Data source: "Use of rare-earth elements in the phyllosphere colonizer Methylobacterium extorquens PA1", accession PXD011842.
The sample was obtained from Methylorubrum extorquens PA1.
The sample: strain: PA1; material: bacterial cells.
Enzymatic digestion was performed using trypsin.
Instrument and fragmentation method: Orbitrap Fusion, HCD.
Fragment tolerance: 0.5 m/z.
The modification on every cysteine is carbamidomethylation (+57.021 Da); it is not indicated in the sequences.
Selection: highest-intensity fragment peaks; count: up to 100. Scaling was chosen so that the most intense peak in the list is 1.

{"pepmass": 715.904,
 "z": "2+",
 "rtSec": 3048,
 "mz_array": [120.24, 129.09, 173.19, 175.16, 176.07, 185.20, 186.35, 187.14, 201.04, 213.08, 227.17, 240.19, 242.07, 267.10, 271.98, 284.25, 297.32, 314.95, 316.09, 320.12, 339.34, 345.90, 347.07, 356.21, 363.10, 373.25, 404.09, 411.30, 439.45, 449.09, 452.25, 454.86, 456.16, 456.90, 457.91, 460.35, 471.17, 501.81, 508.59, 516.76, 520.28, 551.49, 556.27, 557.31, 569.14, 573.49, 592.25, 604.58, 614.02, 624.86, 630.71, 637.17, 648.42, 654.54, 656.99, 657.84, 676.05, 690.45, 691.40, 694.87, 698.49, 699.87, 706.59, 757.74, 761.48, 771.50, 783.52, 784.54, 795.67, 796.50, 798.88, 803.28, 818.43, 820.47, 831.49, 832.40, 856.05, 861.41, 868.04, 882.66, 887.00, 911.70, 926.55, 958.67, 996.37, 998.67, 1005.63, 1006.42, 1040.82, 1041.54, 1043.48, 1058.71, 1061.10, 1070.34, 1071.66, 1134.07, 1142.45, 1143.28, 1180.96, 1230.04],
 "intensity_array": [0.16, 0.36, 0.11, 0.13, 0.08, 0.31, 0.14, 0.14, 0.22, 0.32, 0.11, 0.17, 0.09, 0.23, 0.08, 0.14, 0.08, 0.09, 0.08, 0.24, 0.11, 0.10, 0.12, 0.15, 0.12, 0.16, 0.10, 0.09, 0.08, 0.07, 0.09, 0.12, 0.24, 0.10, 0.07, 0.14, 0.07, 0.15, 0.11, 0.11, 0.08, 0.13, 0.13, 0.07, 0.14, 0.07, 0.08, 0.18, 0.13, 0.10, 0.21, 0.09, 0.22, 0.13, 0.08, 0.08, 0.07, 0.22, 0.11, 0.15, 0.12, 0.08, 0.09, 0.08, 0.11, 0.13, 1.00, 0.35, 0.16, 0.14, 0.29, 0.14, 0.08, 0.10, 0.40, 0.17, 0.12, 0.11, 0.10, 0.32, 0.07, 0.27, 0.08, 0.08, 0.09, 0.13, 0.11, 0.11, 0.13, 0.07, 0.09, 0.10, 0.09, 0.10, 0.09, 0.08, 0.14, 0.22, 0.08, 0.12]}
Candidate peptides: {"FGDAEKPLLVSVR": 0.99}
Molecular formula: C65H107N17O19 | Calculated mass: 1429.7929 Da | Share of listed intensity explained: 20% | Backbone bonds with an ion: 8 of 12 | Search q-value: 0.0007 | Order not fixed by the main ion series: F1-G2, P7-L8, V10-V12
Interpreted peaks: 175.16 = y1; 320.12 = b3; 373.25 = b4-18 or b7^2; 460.35 = y4; 520.28 = b5; 573.49 = y5; 614.02 = y11^2; 648.42 = b6; 783.52 = y7; 784.54 = y7 iso1; 911.70 = y8; 1040.82 = y9